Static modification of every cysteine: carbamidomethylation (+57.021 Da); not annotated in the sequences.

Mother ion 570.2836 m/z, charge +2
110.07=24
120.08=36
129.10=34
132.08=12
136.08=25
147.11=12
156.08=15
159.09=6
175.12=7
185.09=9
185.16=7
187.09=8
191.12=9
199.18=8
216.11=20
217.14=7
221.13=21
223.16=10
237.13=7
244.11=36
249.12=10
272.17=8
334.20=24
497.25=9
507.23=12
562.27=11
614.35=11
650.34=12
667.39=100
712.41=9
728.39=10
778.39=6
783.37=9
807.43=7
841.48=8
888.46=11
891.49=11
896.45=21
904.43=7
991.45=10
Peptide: GWNDPPALNR, low, 40%; alternatively other, low, 60%
Observed mass: 1138.553 Da
Annotation: 159.09 [imm. W], 175.12 [y1], 216.11 [a2], 244.11 [b2], 334.20 [y6^2], 667.39 [y6], 896.45 [y8]

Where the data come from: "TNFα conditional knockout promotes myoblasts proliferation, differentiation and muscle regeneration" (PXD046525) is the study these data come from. Taxonomy: Mus musculus. enzyme=trypsin. MS instrument: Orbitrap Exploris 480 | fragmentation: HCD.